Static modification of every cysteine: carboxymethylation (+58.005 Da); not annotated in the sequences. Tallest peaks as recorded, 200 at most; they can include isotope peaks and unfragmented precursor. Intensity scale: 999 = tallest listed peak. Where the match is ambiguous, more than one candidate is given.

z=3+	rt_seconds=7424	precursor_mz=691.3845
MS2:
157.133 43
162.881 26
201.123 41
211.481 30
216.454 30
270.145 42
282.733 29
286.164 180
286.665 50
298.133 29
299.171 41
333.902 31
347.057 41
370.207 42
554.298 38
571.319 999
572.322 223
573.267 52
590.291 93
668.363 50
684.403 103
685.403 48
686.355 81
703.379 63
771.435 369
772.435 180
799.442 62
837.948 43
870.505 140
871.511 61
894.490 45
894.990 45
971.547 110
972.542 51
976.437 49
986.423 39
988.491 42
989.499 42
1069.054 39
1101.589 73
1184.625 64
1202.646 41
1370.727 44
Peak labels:
571.319: y5+
286.164: y5++
684.403: y6+
771.435: y7+
870.505: y8+
971.547: y9+
299.171: b3+
370.207: b4+
590.291: b6+
703.379: b7+
1101.589: b11+
1202.646: b12+
554.298: y5-NH3+
573.267: b6-NH3+
686.355: b7-NH3+
799.442: b8-NH3+
1184.625: b12-H2O+
1370.727: b14-H2O+
157.133: a2+
201.123: internal-TV
286.665: y5++ M+1
572.322: y5+ M+1
685.403: y6+ M+1
772.435: y7+ M+1
871.511: y8+ M+1
972.542: y9+ M+1
Best candidate: ALNAGYILN(+0.98)GLTVSIPGLER - high, 90%
PTMs: deamidation on N9 | Molecular formula: C93H154N24O29 | Mass error: +0.2 ppm | Share of listed intensity explained: 83% | Backbone bonds with an ion: 9 of 19 | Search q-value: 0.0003 | Order not fixed by the main ion series: A1-N3, G5-Y6, L8-L11, P16-R20

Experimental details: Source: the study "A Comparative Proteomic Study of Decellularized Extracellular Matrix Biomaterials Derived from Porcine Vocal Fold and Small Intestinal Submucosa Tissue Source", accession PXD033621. This sample is of Sus scrofa origin. Recorded for this sample: material: vocal fold; treatment: decellularized. Proteins were digested with trypsin. Which instrument? Orbitrap Fusion.